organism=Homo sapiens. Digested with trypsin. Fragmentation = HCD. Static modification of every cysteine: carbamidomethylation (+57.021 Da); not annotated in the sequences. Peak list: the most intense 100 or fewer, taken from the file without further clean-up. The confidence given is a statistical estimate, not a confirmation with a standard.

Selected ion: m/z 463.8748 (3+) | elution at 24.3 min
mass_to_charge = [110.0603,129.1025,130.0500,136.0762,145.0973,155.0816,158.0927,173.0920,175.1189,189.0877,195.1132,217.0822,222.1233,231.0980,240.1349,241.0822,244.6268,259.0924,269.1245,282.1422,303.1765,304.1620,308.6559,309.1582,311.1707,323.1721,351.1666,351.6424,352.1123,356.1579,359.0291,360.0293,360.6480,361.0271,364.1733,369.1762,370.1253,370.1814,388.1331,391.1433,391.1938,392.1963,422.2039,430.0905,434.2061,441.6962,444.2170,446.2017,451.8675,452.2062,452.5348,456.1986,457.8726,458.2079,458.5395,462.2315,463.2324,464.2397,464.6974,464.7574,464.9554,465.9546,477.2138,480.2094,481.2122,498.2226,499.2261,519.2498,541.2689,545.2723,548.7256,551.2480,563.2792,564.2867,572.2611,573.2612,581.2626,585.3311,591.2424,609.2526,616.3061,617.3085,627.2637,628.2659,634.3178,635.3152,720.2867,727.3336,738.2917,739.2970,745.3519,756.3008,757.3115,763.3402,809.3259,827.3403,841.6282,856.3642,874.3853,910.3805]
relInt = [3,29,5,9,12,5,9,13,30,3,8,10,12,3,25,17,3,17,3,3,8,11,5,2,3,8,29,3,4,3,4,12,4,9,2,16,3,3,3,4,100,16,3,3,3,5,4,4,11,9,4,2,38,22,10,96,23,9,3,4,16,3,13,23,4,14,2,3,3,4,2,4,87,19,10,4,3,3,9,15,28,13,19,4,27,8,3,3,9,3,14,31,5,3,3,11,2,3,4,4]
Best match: [-17.0265]-QKEEEEATASER
Assignment confidence: very high
PTMs: cyclisation to pyroglutamate on the N-terminus | Theoretical neutral mass: 1388.6056 Da | Mass error: -2.2 ppm | Backbone bonds with an ion: 10 of 11 | Source protein: G patch domain-containing protein 4 (GPATCH4, Q5T3I0) | Location: 211-222 | Observed mass: 1388.603 Da
Peak identities: 175.1189 y1 | 304.1620 y2 | 391.1938 y3 | 462.2315 y4 | 563.2792 y5 | 282.1422 y5 2+ | 634.3178 y6 | 240.1349 b2 | 369.1762 b3 | 498.2226 b4 | 627.2637 b5 | 756.3008 b6 | 827.3403 b7 | 158.0927 y1-NH3 | 444.2170 y4-H2O | 545.2723 y5-H2O | 616.3061 y6-H2O | 308.6559 y6-H2O 2+ | 745.3519 y7-H2O | 874.3853 y8-H2O | 222.1233 b2-H2O | 351.1666 b3-H2O | 480.2094 b4-H2O | 609.2526 b5-H2O | 738.2917 b6-H2O | 809.3259 b7-H2O | 910.3805 b8-H2O | 457.8726 prec-H2O 3+ | 145.0973 int AT-CO | 155.0816 int AT-H2O | 173.0920 int AT | 189.0877 int SE-CO | 217.0822 int SE | 231.0980 int EE-CO | 241.0822 int EE-H2O | 259.0924 int EE | 370.1253 int EEE-H2O | 388.1331 int EEE | 309.1582 y6-H2O 2+ iso1 | 370.1814 b3 iso1 | 392.1963 y3 iso1 | 458.2079 prec-H2O 3+ iso1 | 458.5395 prec-H2O 3+ iso2 | 463.2324 y4 iso1 | 464.2397 y4 iso2 | 481.2122 b4-H2O iso1 | 499.2261 b4 iso1 | 564.2867 y5 iso1 | 617.3085 y6-H2O iso1 | 628.2659 b5 iso1 | 635.3152 y6 iso1 | 739.2970 b6-H2O iso1